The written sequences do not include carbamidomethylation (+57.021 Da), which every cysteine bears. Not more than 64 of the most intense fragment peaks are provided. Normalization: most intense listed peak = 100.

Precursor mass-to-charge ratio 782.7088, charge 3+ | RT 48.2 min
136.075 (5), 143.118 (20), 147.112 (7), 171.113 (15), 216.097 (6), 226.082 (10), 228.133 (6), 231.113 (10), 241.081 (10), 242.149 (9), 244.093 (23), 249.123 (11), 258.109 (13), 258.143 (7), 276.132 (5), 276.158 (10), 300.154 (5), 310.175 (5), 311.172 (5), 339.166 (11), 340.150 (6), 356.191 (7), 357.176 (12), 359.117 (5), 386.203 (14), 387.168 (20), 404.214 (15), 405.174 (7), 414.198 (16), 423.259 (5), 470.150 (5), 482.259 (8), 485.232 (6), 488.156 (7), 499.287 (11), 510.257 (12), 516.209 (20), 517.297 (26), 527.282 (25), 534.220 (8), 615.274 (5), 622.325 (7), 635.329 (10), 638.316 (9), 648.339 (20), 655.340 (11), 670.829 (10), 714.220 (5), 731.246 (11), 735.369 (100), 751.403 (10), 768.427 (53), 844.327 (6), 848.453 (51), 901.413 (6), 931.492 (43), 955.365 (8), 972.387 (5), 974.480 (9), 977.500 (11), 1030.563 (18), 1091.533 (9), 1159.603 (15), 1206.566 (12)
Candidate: AVENIQINEEDNEISMLQEK
Est. probability: 0.99
Mods: none | Chemical formula: C97H160N26O39S | Precursor error: -0.5 ppm | Bond coverage: 16 of 19 | Protein match: Kit ligand (KITLG, P21583) | Observed mass: 2345.105 Da
Annotated peaks: 735.369 = y6, 768.427 = b7, 848.453 = y7, 517.297 = y4, 527.282 = b5, 244.093 = internal-EN, 143.118 = a2, 648.339 = y5, 414.198 = b4, 171.113 = b2, 404.214 = y3, 386.203 = y3-H2O, 258.109 = internal-QE, 1206.566 = y10, 510.257 = b5-NH3, 357.176 = internal-ENI, 655.340 = b6, 339.166 = internal-ENI-H2O, 499.287 = y4-H2O, 977.500 = y8, 751.403 = b7-NH3, 276.158 = y2, 226.082 = internal-EN-H2O, 1091.533 = y9, 638.316 = b6-NH3, 242.149 = internal-IQ, 258.143 = y2-H2O, 147.112 = y1, 356.191 = internal-NIQ, 485.232 = internal-ENIQ, 228.133 = internal-NI, 901.413 = y15-H2O 2+, 216.097 = internal-EN-CO, 359.117 = internal-EDN, 300.154 = b3

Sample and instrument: Sampled organism(s): Homo sapiens. Protease used: trypsin. Peptides were fragmented with HCD.